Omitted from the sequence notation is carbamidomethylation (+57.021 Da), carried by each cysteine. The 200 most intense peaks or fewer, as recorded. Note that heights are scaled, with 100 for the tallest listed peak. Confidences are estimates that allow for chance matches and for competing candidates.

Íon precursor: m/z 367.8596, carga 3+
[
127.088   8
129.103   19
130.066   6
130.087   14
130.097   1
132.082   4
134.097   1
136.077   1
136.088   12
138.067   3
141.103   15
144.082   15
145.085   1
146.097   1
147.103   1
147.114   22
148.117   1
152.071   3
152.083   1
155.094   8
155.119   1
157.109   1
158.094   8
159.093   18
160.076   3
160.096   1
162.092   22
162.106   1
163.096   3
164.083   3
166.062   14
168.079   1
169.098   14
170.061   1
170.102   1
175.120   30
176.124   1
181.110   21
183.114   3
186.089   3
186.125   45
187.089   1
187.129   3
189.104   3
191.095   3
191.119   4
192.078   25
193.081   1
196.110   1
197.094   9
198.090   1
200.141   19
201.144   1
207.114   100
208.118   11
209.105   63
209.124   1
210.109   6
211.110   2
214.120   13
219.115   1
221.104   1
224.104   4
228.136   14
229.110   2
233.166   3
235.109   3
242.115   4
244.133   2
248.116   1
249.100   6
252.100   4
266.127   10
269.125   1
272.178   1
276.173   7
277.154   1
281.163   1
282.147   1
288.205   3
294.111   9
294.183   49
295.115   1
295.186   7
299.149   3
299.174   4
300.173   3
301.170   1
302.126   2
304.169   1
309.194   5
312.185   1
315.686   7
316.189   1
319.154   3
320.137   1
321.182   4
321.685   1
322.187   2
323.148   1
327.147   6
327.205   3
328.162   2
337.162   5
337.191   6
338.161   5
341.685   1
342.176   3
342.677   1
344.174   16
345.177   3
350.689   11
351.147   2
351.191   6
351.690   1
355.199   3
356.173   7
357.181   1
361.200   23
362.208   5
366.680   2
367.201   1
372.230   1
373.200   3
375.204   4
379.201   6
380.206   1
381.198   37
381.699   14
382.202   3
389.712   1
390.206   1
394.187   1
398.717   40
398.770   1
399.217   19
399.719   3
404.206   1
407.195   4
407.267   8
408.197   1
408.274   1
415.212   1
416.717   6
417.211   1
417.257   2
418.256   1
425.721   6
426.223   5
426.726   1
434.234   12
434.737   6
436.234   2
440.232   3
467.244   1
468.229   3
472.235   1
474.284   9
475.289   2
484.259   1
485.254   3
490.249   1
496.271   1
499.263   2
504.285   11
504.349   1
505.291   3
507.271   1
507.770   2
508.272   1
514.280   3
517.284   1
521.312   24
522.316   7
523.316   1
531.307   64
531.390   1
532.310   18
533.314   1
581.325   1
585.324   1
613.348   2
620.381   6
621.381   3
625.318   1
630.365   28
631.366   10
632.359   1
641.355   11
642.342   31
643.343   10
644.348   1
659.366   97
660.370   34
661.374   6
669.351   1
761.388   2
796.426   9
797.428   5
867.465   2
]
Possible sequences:
* SFAHQGLWR, 0.99
Mods: none
Molecular formula: C51H72N16O12
Intensity explained: 41%
Cleavages seen: 8 of 8
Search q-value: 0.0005
Organism: Homo sapiens
Peptide ends: one end was not made by the enzyme
Residues whose order the peaks leave open: none
Fragment assignments: a2 at 207.11, y5 at 659.37, y4 at 531.31, y6^2 at 398.72, y5 M+1 at 660.37, y5-NH3 at 642.34, y1 at 175.12, y2 at 361.20, y6^2 M+1 at 399.22, imm W at 159.09, y4 M+1 at 532.31, y2-NH3 at 344.17, y7^2 at 434.23, a2 M+1 at 208.12, y5-NH3 M+1 at 643.34, y6 at 796.43, y3 at 474.28, y1-NH3 at 158.09, FAH internal at 356.17, y7^2 M+1 at 434.74, y5 M+2 at 661.37, y7-NH3^2 at 425.72, y7-NH3^2 M+1 at 426.22, y6 M+1 at 797.43, AHQ internal at 337.16, QGL internal at 299.17, b2 at 235.11, y2-NH3 M+1 at 345.18, y4-NH3 at 514.28, y6^2 M+2 at 399.72, QGLW internal at 485.25, HQGL internal at 436.23, y8^2 at 507.77, y7 at 867.47, y3 M+1 at 475.29, HQG internal at 323.15, y8^2 M+1 at 508.27, AHQG internal at 394.19, y6-NH3^2 at 390.21, imm W M+1 at 160.10, y4 M+2 at 533.31, y1-H2O at 157.11, y1 M+1 at 176.12, y7-NH3^2 M+2 at 426.73, y5-NH3 M+2 at 644.35

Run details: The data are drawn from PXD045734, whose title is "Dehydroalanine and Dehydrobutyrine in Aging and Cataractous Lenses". Species of origin: Homo sapiens. Enzyme used for proteolysis: trypsin. The fragmentation method was HCD, and the measurements were made on Q Exactive.